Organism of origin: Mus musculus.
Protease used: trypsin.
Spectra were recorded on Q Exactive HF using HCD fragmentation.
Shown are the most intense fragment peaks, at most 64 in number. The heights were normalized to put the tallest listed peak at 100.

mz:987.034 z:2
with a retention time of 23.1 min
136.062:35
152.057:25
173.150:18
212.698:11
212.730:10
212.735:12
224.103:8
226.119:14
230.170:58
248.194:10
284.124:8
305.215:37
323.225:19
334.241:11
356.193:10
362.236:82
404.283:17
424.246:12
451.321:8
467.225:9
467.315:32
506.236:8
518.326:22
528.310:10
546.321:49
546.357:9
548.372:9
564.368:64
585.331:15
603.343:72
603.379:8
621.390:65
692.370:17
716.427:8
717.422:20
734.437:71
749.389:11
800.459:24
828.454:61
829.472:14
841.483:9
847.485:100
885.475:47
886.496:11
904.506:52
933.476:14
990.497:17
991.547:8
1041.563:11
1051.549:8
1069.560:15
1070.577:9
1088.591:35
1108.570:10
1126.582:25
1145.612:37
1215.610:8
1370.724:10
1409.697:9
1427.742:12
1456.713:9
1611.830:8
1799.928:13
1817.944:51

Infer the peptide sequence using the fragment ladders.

With a charge of 2+, the precursor at m/z 987.034 amounts to 1972.053 Da as a neutral molecule.

We read the y series from the C-terminus, starting from water plus a proton (19.018):
y1 451.321: +432.303 = K(+304.21)
y2 564.368: +113.047 = P(+15.99)
y3 621.390: +57.022 = G
y4 734.437: +113.047 = P(+15.99)
y5 847.485: +113.048 = P(+15.99)
y6 904.506: +57.021 = G
y7 991.547: +87.041 = S
y8 1088.591: +97.044 = P
y9 1145.612: +57.021 = G
y11 1370.724: +225.112 = a gap, perhaps P + Q
y12 1427.742: +57.018 = G
y14 1611.830: +184.088 = a gap, perhaps P + S
From the final y ion to the full peptide (MH+): 361.23 = G with the terminal +304.21

b fragments, read from the N-terminus, starting with one proton (1.007):
b1 362.236: +361.229 = G with the terminal +304.21
b3 546.321: +184.085 = a gap, perhaps P + S
b4 603.343: +57.022 = G
b6 828.454: +225.111 = a gap, perhaps P + Q
b7 885.475: +57.021 = G
b9 1069.560: +184.085 = a gap, perhaps P + S
b10 1126.582: +57.022 = G
b? 1409.697: +283.115 = a gap, perhaps P + W
Remaining mass between the last b ion and MH+ - H2O: 545.35 = a stretch that the mass alone does not identify

These steps get as far as [+304.2071]-G<gap 184.085>G<gap 225.111>GPSGP[+15.9949]P[+15.9949]GP[+15.9949]K[+304.2071], leaving the gaps open.

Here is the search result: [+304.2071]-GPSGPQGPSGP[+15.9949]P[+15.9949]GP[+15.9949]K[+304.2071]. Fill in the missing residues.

Gap 184.085 -> PS (184.085)
Gap 225.111 -> PQ (225.111)
Peptide mass: 1972.051 Da (calculated).

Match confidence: 90%
Interpreted peaks: internal-PQ 226.119 | internal-GP[+15.9949]P[+15.9949] 284.124 | cleaved tag 305.215 | a1+ 334.241 | b1+ 362.236 | y1+ 451.321 | internal-PSGPQ 467.225 | a3+ 518.326 | b3-H2O+ 528.310 | b3+ 546.321 | y2-H2O+ 546.357 | y2+ 564.368 | b4-H2O+ 585.331 | b4+ 603.343 | y3-H2O+ 603.379 | y3+ 621.390 | y4-H2O+ 716.427 | y4+ 734.437 | a6+ 800.459 | b6+ 828.454 | y5+ 847.485 | b7+ 885.475 | y6+ 904.506 | y7+ 991.547 | a9+ 1041.563 | b9-H2O+ 1051.549 | b9+ 1069.560 | y8-H2O+ 1070.577 | y8+ 1088.591 | b10-H2O+ 1108.570 | b10+ 1126.582 | y9+ 1145.612 | y11+ 1370.724 | b13+ 1409.697 | y12+ 1427.742 | y14+ 1611.830